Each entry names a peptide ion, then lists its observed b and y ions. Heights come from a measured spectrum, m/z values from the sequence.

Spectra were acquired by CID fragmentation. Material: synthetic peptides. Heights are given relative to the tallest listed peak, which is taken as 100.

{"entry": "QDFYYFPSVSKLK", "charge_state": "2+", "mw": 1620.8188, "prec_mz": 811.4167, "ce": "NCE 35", "mz": [391.161, 475.324, 554.225, 661.424, 689.874, 717.288, 738.364, 747.387, 758.477, 864.356, 905.545, 1068.609, 1231.672, 1378.741], "rel": [15, 11, 11, 4, 63, 11, 7, 22, 100, 7, 63, 44, 19, 7], "ion": ["b_3", "y_4", "b_4", "y_6", "y_11++", "b_5", "b_12++", "y_12++", "y_7", "b_6", "y_8", "y_9", "y_10", "y_11"]}

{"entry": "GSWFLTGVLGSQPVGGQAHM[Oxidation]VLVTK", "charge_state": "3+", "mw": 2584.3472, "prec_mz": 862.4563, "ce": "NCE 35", "mz": [460.313, 478.208, 578.811, 591.293, 676.871, 692.340, 740.901, 749.362, 784.417, 812.927, 848.430, 869.469, 919.004, 947.514, 961.514, 998.038, 1018.536, 1054.580, 1105.568, 1128.115, 1156.614, 1169.604, 1233.626, 1352.735], "rel": [1, 1, 2, 3, 16, 5, 6, 2, 23, 100, 10, 2, 10, 37, 18, 33, 5, 13, 3, 6, 2, 3, 2, 2], "ion": ["y_4", "b_4", "y_11++", "b_5", "y_13++", "b_6", "y_14++", "b_7", "y_15++", "y_16++", "b_8", "y_17++", "y_18++", "y_19++", "b_9", "y_20++", "b_10", "y_21++", "b_11", "y_22++", "y_11", "b_23++", "b_12", "y_13"]}

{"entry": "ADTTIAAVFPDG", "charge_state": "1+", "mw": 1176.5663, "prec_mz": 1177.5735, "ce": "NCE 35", "mz": [435.187, 502.251, 534.256, 573.288, 605.293, 644.325, 676.330, 743.393, 789.414, 890.462, 987.515, 991.509, 1102.542], "rel": [6, 1, 1, 2, 5, 10, 7, 58, 2, 100, 2, 2, 7], "ion": ["y_4", "b_5", "y_5", "b_6", "y_6", "b_7", "y_7", "b_8", "y_8", "y_9", "b_10", "y_10", "b_11"]}

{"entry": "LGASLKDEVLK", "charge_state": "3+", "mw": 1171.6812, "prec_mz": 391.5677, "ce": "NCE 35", "mz": [171.113, 422.761, 466.277, 501.795, 530.306, 603.335], "rel": [3, 1, 5, 28, 100, 2], "ion": ["b_2", "y_7++", "y_8++", "y_9++", "y_10++", "y_5"]}

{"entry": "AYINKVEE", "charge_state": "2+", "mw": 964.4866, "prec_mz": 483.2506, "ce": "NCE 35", "mz": [148.060, 235.108, 277.103, 348.192, 366.200, 376.171, 409.724, 447.732, 462.235, 504.266, 590.330, 618.309, 689.398, 731.393, 818.441], "rel": [8, 45, 8, 12, 10, 4, 6, 8, 2, 5, 6, 42, 21, 100, 43], "ion": ["y_1", "b_2", "y_2", "b_3", "y_6++", "y_3", "b_7++", "y_7++", "b_4", "y_4", "b_5", "y_5", "b_6", "y_6", "b_7"]}

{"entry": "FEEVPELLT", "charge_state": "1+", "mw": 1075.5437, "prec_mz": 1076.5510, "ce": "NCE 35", "mz": [406.161, 505.229, 572.329, 671.397, 731.325, 800.440, 844.409, 929.483, 957.493], "rel": [1, 3, 55, 4, 8, 2, 36, 10, 100], "ion": ["b_3", "b_4", "y_5", "y_6", "b_6", "y_7", "b_7", "y_8", "b_8"]}

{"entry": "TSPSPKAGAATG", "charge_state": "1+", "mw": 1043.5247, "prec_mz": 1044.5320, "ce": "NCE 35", "mz": [376.183, 447.220, 575.315, 598.320, 669.357, 672.367, 726.378, 759.400, 797.415, 856.452, 868.452, 943.484, 969.500], "rel": [1, 1, 2, 4, 13, 68, 8, 4, 30, 100, 35, 4, 28], "ion": ["y_5", "y_6", "y_7", "b_6", "b_7", "y_8", "b_8", "y_9", "b_9", "y_10", "b_10", "y_11", "b_11"]}

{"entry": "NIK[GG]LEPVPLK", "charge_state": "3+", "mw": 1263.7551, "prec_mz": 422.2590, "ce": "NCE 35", "mz": [147.113, 179.128, 228.134, 235.640, 277.189, 292.182, 341.710, 356.703, 357.250, 398.252, 405.229, 454.764, 456.318, 470.272, 503.290, 519.321, 553.371, 559.832, 575.863, 583.356, 682.413, 712.399, 795.497], "rel": [2, 1, 17, 3, 69, 9, 2, 58, 58, 5, 6, 18, 3, 7, 2, 35, 100, 1, 6, 5, 4, 19, 1], "ion": ["y_1", "y_3++", "b_2", "b_3++", "y_5++", "b_4++", "y_6++", "b_5++", "y_3", "y_7++", "b_6++", "b_7++", "y_4", "b_3", "b_8++", "y_8++", "y_5", "b_9++", "y_9++", "b_4", "y_6", "b_5", "y_7"]}

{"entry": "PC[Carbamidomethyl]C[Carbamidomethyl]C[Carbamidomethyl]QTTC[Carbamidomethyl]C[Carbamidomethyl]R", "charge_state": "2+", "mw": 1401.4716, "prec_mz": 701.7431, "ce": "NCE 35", "mz": [258.091, 335.150, 418.121, 493.186, 495.180, 573.201, 578.152, 596.228, 653.217, 697.276, 706.211, 807.258, 825.334, 908.306, 985.365, 1068.337, 1145.396, 1228.367, 1305.426], "rel": [20, 11, 15, 1, 38, 11, 11, 51, 62, 18, 3, 10, 32, 6, 53, 2, 100, 2, 10], "ion": ["b_2", "y_2", "b_3", "y_7++", "y_3", "y_8++", "b_4", "y_4", "y_9++", "y_5", "b_5", "b_6", "y_6", "b_7", "y_7", "b_8", "y_8", "b_9", "y_9"]}

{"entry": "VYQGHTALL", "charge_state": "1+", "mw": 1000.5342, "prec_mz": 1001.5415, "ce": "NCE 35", "mz": [554.330, 585.278, 611.351, 686.326, 739.410, 757.363, 870.447, 902.473], "rel": [4, 11, 5, 25, 31, 48, 100, 2], "ion": ["y_5", "b_5", "y_6", "b_6", "y_7", "b_7", "b_8", "y_8"]}